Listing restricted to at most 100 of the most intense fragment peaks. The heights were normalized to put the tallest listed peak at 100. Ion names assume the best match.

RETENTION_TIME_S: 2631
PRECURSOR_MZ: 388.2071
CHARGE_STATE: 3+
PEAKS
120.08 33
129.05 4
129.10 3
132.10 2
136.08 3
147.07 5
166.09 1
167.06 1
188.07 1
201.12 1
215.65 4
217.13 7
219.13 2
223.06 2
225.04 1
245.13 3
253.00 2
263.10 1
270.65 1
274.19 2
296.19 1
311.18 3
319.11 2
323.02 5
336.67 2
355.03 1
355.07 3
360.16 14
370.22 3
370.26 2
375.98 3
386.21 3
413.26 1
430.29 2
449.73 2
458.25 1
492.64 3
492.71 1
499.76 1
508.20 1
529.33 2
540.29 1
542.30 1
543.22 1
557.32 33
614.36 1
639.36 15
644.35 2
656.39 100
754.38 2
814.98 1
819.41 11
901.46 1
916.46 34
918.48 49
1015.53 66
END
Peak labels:
274.19,y2 +RV
430.29,y3 +R
215.65,y3++
656.39,y5 +PE
386.21,y6++ +D
918.48,y7 +F
1015.53,y8 +P
245.13,b2 +FP
413.26,y3-NH3
542.30,y4-NH3
639.36,y5-NH3
754.38,y6-NH3
901.46,y7-NH3
499.76,y8-NH3++
217.13,a2
263.10,int. FD
360.16,int. PFD
Call: FPFDPERRV [99%]
Modifications: none | Bonds covered: 6 of 8 | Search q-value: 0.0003 | From protein: ATP-dependent DNA helicase Q5 (RECQL5, O94762) | Protein positions: 8-16 | Organism: Homo sapiens | Observed mass: 1161.599 Da | Order not fixed by the main ion series: P5-E6, R8-V9

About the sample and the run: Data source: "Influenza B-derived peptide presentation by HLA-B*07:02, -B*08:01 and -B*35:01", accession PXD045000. Material from Homo sapiens was analysed. Sample details: strain: C1R.B*35:01; material: B-lymphoblastoid cells; genotype: transfected with HLA-B*35:01; treatment: uninfected; extract: HLA class I peptides immunopurified with W6/32 antibody; fraction: pool 1. Prep note: protease digestion skipped. Acquired on Q Exactive.